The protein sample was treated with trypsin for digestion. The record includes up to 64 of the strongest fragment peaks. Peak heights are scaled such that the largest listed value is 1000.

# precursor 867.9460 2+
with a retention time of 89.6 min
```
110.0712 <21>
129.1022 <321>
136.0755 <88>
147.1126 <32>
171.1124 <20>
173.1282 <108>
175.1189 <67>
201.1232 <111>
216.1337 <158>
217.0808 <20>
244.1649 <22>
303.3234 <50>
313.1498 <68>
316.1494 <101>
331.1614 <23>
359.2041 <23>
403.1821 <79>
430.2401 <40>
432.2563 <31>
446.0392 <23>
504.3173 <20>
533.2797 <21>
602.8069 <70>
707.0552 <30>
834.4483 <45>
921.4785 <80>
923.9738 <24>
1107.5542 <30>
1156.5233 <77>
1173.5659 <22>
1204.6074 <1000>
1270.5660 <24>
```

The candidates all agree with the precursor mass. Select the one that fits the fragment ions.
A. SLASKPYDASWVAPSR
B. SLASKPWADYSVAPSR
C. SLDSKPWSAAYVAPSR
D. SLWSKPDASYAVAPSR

C - SLDSKPWSAAYVAPSR. The number of matched b and y ions is 4 for A, 4 for B, 11 for C and 5 for D.

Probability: 99%
Fragment ions: 1204.6074 y11+; 216.1337 int(SK); 201.1232 b2+; 173.1282 a2+; 316.1494 b3+; 136.0755 imm Y; 921.4785 y9+; 403.1821 b4+; 602.8069 y11++; 313.1498 int(DSK-H2O); 175.1189 y1+; 834.4483 y8+; 430.2401 y4+; 1107.5542 y10+; 331.1614 int(DSK); 359.2041 y3+; 171.1124 int(VA)